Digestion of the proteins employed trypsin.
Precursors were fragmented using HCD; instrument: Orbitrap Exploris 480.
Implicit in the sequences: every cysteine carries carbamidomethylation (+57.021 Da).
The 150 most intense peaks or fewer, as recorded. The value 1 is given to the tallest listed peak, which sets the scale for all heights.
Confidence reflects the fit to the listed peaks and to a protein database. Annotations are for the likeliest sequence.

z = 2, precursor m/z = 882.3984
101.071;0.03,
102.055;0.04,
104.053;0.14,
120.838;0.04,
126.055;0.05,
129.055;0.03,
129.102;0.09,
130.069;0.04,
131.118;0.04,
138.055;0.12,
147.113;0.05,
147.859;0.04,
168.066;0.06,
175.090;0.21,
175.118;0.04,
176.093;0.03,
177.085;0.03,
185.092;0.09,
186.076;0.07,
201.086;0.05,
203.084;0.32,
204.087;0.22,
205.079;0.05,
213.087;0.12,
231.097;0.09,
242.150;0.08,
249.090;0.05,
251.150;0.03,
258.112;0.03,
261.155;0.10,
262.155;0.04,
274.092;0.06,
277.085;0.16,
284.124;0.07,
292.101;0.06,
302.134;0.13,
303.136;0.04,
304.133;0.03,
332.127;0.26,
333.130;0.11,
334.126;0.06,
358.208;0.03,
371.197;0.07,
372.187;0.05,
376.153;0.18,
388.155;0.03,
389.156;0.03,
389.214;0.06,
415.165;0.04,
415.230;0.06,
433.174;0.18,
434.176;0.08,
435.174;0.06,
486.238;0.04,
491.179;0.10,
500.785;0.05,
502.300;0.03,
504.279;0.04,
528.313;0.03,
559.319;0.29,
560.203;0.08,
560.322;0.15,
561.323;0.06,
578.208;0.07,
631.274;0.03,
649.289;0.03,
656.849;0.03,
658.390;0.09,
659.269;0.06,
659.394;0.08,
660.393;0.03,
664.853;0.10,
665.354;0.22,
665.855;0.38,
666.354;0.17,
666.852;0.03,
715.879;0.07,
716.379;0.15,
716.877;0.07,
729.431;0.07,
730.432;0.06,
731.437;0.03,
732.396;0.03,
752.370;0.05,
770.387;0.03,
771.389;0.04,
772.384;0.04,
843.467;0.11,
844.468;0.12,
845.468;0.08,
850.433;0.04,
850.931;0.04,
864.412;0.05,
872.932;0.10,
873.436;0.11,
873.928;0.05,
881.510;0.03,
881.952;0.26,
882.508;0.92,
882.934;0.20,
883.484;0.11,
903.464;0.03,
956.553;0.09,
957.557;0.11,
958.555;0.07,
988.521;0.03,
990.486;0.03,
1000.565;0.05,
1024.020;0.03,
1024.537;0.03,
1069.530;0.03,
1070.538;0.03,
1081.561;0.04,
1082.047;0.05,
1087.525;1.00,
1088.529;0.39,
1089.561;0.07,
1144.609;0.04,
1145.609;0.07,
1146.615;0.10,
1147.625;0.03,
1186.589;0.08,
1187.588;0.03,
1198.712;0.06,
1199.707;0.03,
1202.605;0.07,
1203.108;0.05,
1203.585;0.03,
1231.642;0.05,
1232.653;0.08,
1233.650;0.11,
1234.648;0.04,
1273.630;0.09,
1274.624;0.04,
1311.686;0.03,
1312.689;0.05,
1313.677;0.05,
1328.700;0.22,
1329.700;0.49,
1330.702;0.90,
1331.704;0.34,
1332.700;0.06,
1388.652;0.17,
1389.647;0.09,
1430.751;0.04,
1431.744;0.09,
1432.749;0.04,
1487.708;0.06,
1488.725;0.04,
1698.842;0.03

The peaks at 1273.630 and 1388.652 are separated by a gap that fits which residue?
Delta = 115.022; match: aspartate (D) (residue mass 115.027).

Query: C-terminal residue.
Arginine (R)

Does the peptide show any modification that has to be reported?
Yes, modified as follows: oxidation on M1.

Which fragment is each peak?
y1 175.118
y2 262.155
y4 504.279
y6 732.396
y8 990.486
y9 1087.525
y10 1186.589
y11 1273.630
y12 1388.652
y13 1487.708
b2 277.085
b3 376.153
b4 491.179
b5 578.208
y3-NH3 358.208
y9-H2O 1069.530
b2-CH4SO 213.087
b5-H2O 560.203
b6-H2O 659.269
a2 249.090
internal VDS-H2O 284.124
internal VDS 302.134
imm. E 102.055
imm. M 104.053
internal VDS isotope 303.136
y9-H2O isotope 1070.538
y9 isotope 1088.529
y10 isotope 1187.588
y11 isotope 1274.624
y12 isotope 1389.647

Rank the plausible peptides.
1) M(+15.99)EVDSVPEELDEISR (0.99)
Likely also present: MAETPSGMLNAVGLQNK (2+, m/z 880.94): y1 147.113, b2 203.084, y2 261.155, b3 332.127, y3 389.214, b4 433.174, y4 502.300, y5 559.319, y6 658.390, y8 843.467, y9 956.553, y11 1144.609, y12 1231.642, y13 1328.700